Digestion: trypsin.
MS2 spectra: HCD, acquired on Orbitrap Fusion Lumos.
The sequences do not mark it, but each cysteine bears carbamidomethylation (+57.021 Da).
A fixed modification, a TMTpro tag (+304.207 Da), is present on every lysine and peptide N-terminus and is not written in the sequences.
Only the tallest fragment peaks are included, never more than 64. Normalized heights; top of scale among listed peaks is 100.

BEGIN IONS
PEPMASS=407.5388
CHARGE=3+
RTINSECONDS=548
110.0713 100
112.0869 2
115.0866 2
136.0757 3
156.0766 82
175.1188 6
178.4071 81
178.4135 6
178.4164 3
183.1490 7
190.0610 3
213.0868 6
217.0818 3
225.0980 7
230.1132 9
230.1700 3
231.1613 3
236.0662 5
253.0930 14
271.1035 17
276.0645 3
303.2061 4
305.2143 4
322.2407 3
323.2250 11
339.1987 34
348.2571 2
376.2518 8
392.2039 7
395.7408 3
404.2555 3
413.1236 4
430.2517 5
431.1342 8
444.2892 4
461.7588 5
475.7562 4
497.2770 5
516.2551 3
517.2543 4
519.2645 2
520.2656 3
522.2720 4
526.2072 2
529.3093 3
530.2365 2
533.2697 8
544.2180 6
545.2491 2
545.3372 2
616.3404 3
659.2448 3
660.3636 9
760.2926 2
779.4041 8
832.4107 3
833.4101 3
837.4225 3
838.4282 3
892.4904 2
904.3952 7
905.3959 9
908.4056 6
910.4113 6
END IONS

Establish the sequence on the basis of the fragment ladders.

Precursor neutral mass is 1219.595 Da (m/z 407.5388, charge state 3+).

y series | from C-terminus | start H2O + H+ (19.018):
y1 156.0766: +137.0588 = H
y2 271.1035: +115.0269 = D
y3 431.1342: +160.0307 = C(+57.02)
y4 544.2180: +113.0838 = L/I
y5 659.2448: +115.0268 = D
y6 760.2926: +101.0478 = T
Beyond the last y ion, up to the whole peptide (MH+): 460.31 = R with the terminal +304.21

Peptide: RTDLCDH | calculated mass: 1219.594 Da. The steps do not tell L from I, so the letters chosen there are not shown by the ladders.

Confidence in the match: 99%
Explained peaks: immonium H 110.0713 | immonium R-NH3 112.0869 | y(1) 156.0766 | int TD 217.0818 | b(1)^2 231.1613 | y(2)-H2O 253.0930 | y(2) 271.1035 | int CD 276.0645 | tag ion 305.2143 | b(3)^2 339.1987 | b(4)^2 395.7408 | y(3)-H2O 413.1236 | y(3) 431.1342 | b(5)^2 475.7562 | y(4)-H2O 526.2072 | b(6)^2 533.2697 | y(4) 544.2180 | b(2)-NH3 545.3372 | y(5) 659.2448 | b(3)-NH3 660.3636 | y(6) 760.2926